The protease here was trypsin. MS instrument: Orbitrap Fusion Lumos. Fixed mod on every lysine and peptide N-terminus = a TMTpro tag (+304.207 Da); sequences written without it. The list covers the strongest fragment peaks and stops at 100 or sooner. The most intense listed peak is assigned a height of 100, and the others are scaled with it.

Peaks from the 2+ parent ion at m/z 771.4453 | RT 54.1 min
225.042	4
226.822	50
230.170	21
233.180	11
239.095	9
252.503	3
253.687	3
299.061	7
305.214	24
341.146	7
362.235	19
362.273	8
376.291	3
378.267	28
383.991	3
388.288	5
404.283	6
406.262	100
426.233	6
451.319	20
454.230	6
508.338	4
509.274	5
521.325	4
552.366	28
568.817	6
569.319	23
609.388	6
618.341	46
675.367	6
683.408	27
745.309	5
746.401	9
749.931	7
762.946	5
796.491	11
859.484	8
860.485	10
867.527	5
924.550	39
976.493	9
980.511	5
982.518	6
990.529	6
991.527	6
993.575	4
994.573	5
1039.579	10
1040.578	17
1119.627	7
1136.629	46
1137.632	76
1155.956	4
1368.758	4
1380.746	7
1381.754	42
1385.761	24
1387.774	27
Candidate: TPN[Deamidated]GAIMTK
Estimated probability: 0.99
Monoisotopic mass: 1540.8780 Da
Precursor mass error: -1.3 ppm
Matched intensity: 48%
Protein: Secreted protein (Bd3572, Q6MHH2)
Position in protein: 277-285
Observed mass: 1540.876 Da
Annotation: 406.262 is b1 | 618.341 is b3 | 1136.629 is y8 | 924.550 is y6 | 378.267 is a1 | 552.366 is y2 | 683.408 is y3 | 305.214 is intact tag | 451.319 is y1 | 796.491 is y4 | 1039.579 is y7 | 746.401 is b5 | 859.484 is b6 | 341.146 is internal-PN[Deamidated]GA | 675.367 is b4 | 454.230 is internal-PN[Deamidated]GAI | 568.817 is y8^2+ | 991.527 is b7 isotope | 990.529 is b7 | 867.527 is y5